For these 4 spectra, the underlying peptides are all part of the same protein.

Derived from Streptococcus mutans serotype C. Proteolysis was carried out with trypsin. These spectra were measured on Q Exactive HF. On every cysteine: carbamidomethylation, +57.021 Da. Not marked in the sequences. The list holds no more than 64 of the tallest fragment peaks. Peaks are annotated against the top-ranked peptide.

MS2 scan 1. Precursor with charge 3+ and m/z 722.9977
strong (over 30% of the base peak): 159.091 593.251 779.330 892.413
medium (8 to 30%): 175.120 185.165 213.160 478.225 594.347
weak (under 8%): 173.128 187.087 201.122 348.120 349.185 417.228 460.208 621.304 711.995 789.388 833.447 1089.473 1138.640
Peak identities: 159.091 W immonium | 175.120 y1 | 185.165 a2 | 213.160 b2 | 348.120 internal AEM[Oxidation] | 349.185 y3 | 460.208 y4-H2O | 478.225 y4 | 593.251 y5 | 779.330 y6 | 789.388 b7 | 892.413 y7 | 1089.473 b10
Candidate: VLAEM[Oxidation]TQQGDWIWDESSR
Conf.: secure, 99%
Alternative assignments: none close

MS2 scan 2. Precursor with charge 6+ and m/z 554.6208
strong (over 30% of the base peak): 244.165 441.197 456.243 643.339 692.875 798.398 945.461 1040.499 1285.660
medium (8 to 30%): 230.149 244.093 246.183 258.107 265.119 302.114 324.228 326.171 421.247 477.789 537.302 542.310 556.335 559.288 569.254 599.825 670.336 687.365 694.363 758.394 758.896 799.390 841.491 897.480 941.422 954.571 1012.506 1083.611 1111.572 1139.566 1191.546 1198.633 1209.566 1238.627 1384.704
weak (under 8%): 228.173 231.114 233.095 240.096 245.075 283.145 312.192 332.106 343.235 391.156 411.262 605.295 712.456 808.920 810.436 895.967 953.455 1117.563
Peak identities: 228.173 y2-H2O | 230.149 b2 | 231.114 internal MV | 233.095 internal TM | 244.093 internal DQ | 245.075 internal DE | 246.183 y2 | 265.119 internal YT | 312.192 internal TPL | 324.228 internal PLL | 326.171 internal PEV | 332.106 internal SDE | 411.262 internal PLLS | 421.247 y7(2+) | 441.197 internal PEVD | 456.243 b4 | 477.789 y8(2+) | 537.302 b5-H2O | 542.310 y9(2+) | 556.335 y5 | 569.254 internal PEVDQ | 599.825 y10(2+) | 605.295 b10(2+) | 643.339 y11(2+) | 670.336 b6 | 692.875 y12(2+) | 712.456 y6 | 758.394 y13(2+) | 798.398 b7 | 808.920 y14(2+) | 810.436 b14(2+) | 841.491 y7 | 895.967 y16(2+) | 945.461 b8 | 954.571 y8 | 1083.611 y9 | 1191.546 b10-H2O | 1198.633 y10 | 1209.566 b10 | 1285.660 y11 | 1384.704 y24(2+)
Candidate: KTPEVDQFYTPLLSSTMVSDELERPNVVK
Conf.: secure, 99%
Alternative assignments: none close

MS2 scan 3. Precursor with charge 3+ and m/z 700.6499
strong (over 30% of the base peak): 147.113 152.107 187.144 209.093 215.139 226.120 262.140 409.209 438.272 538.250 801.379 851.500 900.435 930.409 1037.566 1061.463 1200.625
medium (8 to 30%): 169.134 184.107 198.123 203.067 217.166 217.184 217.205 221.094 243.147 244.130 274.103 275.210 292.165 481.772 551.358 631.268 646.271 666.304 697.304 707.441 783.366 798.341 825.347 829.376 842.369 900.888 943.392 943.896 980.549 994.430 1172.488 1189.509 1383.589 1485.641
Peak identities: 147.113 y1 | 187.144 a2 | 215.139 b2 | 244.130 y2-H2O | 262.140 y2 | 274.103 internal SDA | 409.209 y3 | 538.250 y4 | 666.304 y5 | 798.341 y13-NH3(2+) | 829.376 y6 | 842.369 y14(2+) | 930.409 y7 | 943.392 y16(2+) | 943.896 y16(2+) iso1 | 1061.463 y8 | 1172.488 y9-NH3 | 1189.509 y9 | 1383.589 y11
Candidate: LTSDAQTGHQMTYQEFDK
Conf.: secure, 99%
Alternative assignments: none close

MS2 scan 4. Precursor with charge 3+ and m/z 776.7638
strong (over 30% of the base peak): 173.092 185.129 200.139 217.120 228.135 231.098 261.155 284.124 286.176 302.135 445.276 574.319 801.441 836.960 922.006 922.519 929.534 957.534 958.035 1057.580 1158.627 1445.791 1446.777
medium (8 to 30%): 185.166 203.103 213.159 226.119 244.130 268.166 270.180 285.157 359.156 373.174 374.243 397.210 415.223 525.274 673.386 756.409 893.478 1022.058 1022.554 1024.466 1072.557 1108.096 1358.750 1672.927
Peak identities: 173.092 internal AT | 185.129 b2 | 200.139 internal IN-CO | 203.103 internal TE-CO | 228.135 internal IN | 231.098 internal TE | 244.130 y2-NH3 | 261.155 y2 | 268.166 b3-H2O | 284.124 internal ATE-H2O | 285.157 internal GIN | 286.176 b3 | 302.135 internal ATE | 359.156 internal TEAG | 374.243 y3 | 397.210 b4-H2O | 415.223 b4 | 445.276 y4 | 525.274 b6-H2O | 574.319 y5 | 673.386 y6 | 801.441 y7 | 836.960 y15(2+) | 922.006 y17(2+) | 929.534 y8 | 957.534 y18(2+) | 958.035 y18(2+) iso1 | 1022.058 y19(2+) | 1022.554 y19(2+) iso1 | 1057.580 y9 | 1108.096 y21(2+) | 1158.627 y10 | 1358.750 y12 | 1445.791 y13 | 1672.927 y15
Candidate: IATEAGINLSSLTQKQVEALNK
Conf.: secure, 99%
Alternative assignments: none close

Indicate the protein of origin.
Levansucrase (ftf, P11701).

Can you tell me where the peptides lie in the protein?
IATEAGINLSSLTQKQVEALNK (160-181), LTSDAQTGHQMTYQEFDK (184-201), KTPEVDQFYTPLLSSTMVSDELERPNVVK (477-505), VLAEMTQQGDWIWDESSR (626-643).

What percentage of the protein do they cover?
11% of the sequence (87 out of 795 residues).